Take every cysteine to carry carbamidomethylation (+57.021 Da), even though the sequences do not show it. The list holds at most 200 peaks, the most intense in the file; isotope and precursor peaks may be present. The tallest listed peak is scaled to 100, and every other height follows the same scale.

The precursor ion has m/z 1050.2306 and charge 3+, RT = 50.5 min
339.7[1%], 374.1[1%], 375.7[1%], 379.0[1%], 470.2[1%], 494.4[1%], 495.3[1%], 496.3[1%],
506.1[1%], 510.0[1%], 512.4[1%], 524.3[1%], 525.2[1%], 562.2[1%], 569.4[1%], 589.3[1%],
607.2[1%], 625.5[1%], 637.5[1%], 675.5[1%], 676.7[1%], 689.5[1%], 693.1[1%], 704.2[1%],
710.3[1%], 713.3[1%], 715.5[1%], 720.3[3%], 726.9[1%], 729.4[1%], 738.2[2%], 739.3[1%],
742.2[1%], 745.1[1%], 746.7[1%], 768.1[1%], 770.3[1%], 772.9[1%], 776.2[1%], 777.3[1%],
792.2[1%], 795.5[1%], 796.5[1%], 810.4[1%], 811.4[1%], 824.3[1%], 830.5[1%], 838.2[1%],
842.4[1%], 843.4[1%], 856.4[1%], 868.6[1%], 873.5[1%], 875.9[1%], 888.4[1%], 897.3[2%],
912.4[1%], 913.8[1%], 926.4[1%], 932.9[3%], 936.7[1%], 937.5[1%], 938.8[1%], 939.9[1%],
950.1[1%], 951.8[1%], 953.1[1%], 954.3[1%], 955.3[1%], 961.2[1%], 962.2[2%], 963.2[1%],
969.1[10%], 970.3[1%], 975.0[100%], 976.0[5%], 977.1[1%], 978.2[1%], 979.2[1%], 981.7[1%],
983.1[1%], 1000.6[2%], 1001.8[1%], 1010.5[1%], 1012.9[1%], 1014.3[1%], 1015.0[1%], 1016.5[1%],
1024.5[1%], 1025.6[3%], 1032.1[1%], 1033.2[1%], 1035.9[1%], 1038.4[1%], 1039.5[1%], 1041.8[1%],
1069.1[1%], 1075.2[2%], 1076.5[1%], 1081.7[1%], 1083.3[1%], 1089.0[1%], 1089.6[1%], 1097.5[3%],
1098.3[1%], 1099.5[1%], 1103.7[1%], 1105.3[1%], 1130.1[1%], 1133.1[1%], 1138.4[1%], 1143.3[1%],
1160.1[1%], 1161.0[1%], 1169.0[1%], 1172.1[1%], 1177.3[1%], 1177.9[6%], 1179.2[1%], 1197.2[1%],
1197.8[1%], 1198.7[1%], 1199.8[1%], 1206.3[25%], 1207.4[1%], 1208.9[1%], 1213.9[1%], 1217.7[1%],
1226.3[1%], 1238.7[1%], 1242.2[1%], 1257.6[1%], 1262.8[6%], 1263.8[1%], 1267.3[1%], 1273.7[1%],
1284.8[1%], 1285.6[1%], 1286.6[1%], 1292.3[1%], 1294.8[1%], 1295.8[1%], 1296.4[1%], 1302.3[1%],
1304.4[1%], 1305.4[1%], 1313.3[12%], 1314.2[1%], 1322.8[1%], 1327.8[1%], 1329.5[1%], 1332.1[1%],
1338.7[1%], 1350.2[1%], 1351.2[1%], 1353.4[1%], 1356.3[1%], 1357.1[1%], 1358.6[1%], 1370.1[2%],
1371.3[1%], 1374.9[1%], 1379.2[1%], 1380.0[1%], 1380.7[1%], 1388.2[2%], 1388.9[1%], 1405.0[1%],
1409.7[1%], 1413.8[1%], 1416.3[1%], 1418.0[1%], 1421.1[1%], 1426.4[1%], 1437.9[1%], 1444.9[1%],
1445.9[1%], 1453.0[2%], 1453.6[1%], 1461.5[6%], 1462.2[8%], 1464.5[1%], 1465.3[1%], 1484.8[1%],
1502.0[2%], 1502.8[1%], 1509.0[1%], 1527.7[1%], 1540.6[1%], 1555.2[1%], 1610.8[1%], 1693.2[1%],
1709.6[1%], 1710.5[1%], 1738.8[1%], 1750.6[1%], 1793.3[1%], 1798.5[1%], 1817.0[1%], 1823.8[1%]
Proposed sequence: LLPSLTLGCGSWAGNAISHNVGIDELVNIK, 90%
Chemical formula: C139H226N38O43S
Mass error: +9.9 ppm
Organism: Anaerotignum neopropionicum
Neutral mass: 3147.670 Da
Order not fixed by the main ion series: P3-S4, G10-W12, G14-V21, G22-V27, N28-I29
Peak assignments:
1000.6: y9
897.3: y17²⁺
932.9: y18²⁺
1097.5: y21²⁺
1177.9: y22²⁺
1206.3: y23²⁺
1262.8: y24²⁺
1313.3: y25²⁺
1370.1: y26²⁺
1462.2: y28²⁺
975.0: y28³⁺
1388.2: b27²⁺
1502.0: b29²⁺

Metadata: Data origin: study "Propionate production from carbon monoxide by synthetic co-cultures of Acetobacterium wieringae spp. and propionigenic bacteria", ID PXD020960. Species in the dataset: Acetobacterium wieringae and Anaerotignum neopropionicum DSM 3847. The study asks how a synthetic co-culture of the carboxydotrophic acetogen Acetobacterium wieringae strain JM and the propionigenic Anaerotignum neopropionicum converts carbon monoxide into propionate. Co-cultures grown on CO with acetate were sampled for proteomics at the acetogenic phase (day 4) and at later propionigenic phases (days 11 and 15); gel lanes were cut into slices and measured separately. Experimental condition: strain: Acetobacterium wieringae strain JM + Anaerotignum neopropionicum DSM 3847; material: cell pellet; treatment: carbon monoxide with 20 mM acetate; medium: basal medium with 1 mM formate, 0.1 g/L yeast extract, 20 mM acetate, CO/N2/CO2 (50:30:20) headspace; time: day 15; extract: SDS lysate, in-gel trypsin digest; fraction: gel slice 1. Enzyme: trypsin. Setup: LTQ Orbitrap, CID. Low-resolution MS/MS; allow 0.5 m/z on fragment masses.